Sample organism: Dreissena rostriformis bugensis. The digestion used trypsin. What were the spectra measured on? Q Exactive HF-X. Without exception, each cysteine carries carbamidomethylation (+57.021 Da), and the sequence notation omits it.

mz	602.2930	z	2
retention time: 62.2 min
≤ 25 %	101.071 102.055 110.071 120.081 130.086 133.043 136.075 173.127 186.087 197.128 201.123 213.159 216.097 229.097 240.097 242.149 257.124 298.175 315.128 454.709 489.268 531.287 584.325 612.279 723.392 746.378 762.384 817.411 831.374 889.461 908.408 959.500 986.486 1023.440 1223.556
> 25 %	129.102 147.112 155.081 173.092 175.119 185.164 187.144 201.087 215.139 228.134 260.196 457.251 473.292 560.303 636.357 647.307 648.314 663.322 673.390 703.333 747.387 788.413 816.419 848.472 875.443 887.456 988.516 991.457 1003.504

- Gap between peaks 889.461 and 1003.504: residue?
  The step is 114.043; asparagine (N) has residue mass 114.043 and matches it.

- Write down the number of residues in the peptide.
  Its length is 11 residues.

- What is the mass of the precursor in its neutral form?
  The neutral mass is 1202.571 Da, from (m/z − 1.00728) × 2.

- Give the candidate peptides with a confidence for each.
  AENTDLANDLK
Est. probability: 99%

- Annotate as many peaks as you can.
  - a2, 173.092
- y1-H2O, 129.102
- b2, 201.087
- y5, 560.303
- y1, 147.112
- y2, 260.196
- y6, 673.390
- y7, 788.413
- y9, 1003.504
- y8, 889.461
- y4, 489.268
- imm. E, 102.055
- y1-NH3, 130.086
- y9-NH3, 986.486
- b3, 315.128

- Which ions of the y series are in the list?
  y1, y2, y4, y5, y6, y7, y8 and y9.

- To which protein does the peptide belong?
  Myosin motor domain-containing protein (DPMN_026642, A0A9D4RDQ0, Dreissena polymorpha), residues 1124 to 1134.

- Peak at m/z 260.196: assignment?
  mz=260.196; ion=y2; description=the last 2 residues (LK), charge 1+